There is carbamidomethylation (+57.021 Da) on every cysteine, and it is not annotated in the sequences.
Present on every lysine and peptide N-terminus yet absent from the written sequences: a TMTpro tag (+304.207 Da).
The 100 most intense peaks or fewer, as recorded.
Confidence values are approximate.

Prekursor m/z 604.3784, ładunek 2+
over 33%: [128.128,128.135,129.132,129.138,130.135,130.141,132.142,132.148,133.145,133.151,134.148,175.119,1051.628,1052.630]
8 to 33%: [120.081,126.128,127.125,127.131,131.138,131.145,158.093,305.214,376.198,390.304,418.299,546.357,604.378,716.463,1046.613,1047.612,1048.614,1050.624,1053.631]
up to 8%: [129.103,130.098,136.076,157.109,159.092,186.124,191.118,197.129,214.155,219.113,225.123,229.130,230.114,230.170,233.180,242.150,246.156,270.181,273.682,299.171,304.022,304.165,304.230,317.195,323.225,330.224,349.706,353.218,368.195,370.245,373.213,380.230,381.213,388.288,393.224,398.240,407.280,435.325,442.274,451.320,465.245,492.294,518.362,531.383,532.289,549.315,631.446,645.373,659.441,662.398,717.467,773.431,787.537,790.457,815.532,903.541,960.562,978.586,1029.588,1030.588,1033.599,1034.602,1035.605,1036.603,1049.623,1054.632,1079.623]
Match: LQLGVFAR
Posterior probability: 0.99
Alternative assignments: nothing close
Modified residues: only the fixed ones
Formula: C50[13C]7H95N13[15N]2O13
Calculated monoisotopic mass: 1206.7409 Da
Bonds covered: 7 of 7
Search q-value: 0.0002
From protein: S-methylmethionine--homocysteine S-methyltransferase BHMT2 (Bhmt2, Q68FT5)
Position in protein: 134-141
Organism: Rattus norvegicus
Neutral mass: 1206.742 Da
Annotated peaks: reporter 129.132 | reporter 128.135 | reporter 129.138 | reporter 132.148 | reporter 130.135 | reporter 130.141 | reporter 134.148 | reporter 133.145 | reporter 128.128 | y1+ 175.119 | reporter 133.151 | reporter 132.142 | reporter 127.131 | reporter 126.128 | reporter 131.138 | imm. F 120.081 | reporter 127.125 | reporter 131.145 | b4+ 716.463 | b1+ 418.299 | b2+ 546.357 | intact tag 305.214 | y3-NH3+ 376.198 | a1+ 390.304 | y1-NH3+ 158.093 | parent++ 604.378 | b5+ 815.532 | internal QL 242.150 | internal QLG 299.171 | y2-NH3+ 229.130 | y5+ 549.315 | y7+ 790.457 | y2+ 246.156 | b3+ 659.441 | y6+ 662.398 | internal FA 219.113 | internal QLGV 398.240 | y3+ 393.224 | a5+ 787.537 | internal FA-CO 191.118 | internal GVF 304.165 | internal QL-CO 214.155 | y4+ 492.294 | internal LGV 270.181 | y7-NH3+ 773.431 | a3+ 631.446 | y1-H2O+ 157.109 | b4+ iso1 717.467 | y5-NH3+ 532.289 | y6-NH3+ 645.373 | a2+ 518.362

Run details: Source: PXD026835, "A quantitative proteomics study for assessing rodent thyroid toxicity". The sample under study is from Rattus norvegicus. Conditions of this sample: strain: Wistar (RjHan:WI), male; material: liver; fraction: 1. Cleavage enzyme: trypsin. Instrument: Q Exactive HF (fragmentation by HCD).